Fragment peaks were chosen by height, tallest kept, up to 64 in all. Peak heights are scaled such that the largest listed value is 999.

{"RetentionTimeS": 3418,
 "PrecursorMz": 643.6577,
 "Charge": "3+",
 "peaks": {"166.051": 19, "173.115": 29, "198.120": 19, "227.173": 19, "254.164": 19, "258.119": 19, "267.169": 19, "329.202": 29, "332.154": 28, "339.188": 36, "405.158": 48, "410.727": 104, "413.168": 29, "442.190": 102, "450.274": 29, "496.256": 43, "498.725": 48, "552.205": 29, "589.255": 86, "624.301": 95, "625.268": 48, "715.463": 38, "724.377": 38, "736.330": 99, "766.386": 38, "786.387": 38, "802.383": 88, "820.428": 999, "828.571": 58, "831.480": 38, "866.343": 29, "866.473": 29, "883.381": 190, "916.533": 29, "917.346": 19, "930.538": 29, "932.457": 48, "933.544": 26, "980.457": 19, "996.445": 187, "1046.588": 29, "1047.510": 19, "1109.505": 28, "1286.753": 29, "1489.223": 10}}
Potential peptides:
1) LAM(ox)QEFM(ox)ILPVGASSFR (0.90)
Elemental formula: C86H137N21O25S2 | Theoretical neutral mass: 1927.9536 Da | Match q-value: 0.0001 | Observed mass: 1927.951 Da | Order taken from the database: L1-E5, P10-V11, G12-A13, S14-R17
Interpreted peaks:
y4: 496.256
y6 +GA: 624.301
y8 +PV: 820.428
y8^2: 410.727
y10 +IL: 1046.588
b5: 589.255
b6 +F: 736.330
b7 +M(ox): 883.381
b8 +I: 996.445
b7-NH3: 866.343
internal-IL: 227.173
internal-M(ox)QEF: 552.205

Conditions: The peptides come from proteins digested with trypsin.